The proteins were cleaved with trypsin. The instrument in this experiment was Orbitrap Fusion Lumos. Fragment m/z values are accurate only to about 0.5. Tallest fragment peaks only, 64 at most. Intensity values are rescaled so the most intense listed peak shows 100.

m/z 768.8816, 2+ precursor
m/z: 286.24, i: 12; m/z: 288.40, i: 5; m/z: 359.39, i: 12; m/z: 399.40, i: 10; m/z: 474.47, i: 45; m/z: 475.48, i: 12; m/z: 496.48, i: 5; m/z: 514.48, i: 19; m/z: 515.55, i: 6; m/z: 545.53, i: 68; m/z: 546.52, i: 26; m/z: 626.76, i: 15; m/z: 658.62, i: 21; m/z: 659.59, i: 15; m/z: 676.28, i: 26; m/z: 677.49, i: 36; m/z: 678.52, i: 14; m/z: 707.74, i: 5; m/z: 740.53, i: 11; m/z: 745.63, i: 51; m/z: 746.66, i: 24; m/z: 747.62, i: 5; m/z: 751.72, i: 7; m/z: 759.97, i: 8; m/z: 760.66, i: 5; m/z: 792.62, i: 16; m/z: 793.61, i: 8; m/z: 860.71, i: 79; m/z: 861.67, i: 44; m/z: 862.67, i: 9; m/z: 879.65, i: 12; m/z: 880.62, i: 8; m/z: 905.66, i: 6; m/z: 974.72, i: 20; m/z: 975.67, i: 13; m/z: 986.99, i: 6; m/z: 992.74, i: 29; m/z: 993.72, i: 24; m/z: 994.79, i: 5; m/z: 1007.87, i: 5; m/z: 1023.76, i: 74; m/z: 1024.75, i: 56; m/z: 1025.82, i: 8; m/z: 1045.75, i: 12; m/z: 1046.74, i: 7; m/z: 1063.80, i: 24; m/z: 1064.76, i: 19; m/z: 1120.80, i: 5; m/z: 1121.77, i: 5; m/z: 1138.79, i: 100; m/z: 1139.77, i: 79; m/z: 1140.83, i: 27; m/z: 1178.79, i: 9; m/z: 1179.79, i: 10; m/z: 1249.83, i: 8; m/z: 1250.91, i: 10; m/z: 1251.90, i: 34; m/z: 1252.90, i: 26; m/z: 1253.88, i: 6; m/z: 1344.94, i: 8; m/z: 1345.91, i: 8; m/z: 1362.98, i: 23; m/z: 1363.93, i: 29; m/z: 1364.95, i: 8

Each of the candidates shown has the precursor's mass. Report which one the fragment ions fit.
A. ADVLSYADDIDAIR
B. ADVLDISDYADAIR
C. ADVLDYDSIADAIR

(C)

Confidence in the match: almost certain, 99%
Peak annotations: y2 = 288.40, y3 = 359.39, y4 = 474.47, y5 = 545.53, y6 = 658.62, y7 = 745.63, y8 = 860.71, y9 = 1023.76, y10 = 1138.79, y11 = 1251.90, y11++ = 626.76, y12++ = 676.28, b3 = 286.24, b4 = 399.40, b5 = 514.48, b6 = 677.49, b7 = 792.62, b8 = 879.65, b9 = 992.74, b10 = 1063.80, b11 = 1178.79, b12 = 1249.83, b13 = 1362.98, y10-H2O = 1120.80, b5-H2O = 496.48, b9-H2O = 974.72, b10-H2O = 1045.75, b13-H2O = 1344.94, parent-H2O++ = 759.97, y4 iso1 = 475.48, b5 iso1 = 515.55, y5 iso1 = 546.52, b6 iso1 = 678.52, y7 iso1 = 746.66, b7 iso1 = 793.61, y8 iso1 = 861.67, b8 iso1 = 880.62, b9-H2O iso1 = 975.67, b9 iso1 = 993.72, y9 iso1 = 1024.75, b10 iso1 = 1064.76, y10 iso1 = 1139.77, y11 iso1 = 1252.90, b13-H2O iso1 = 1345.91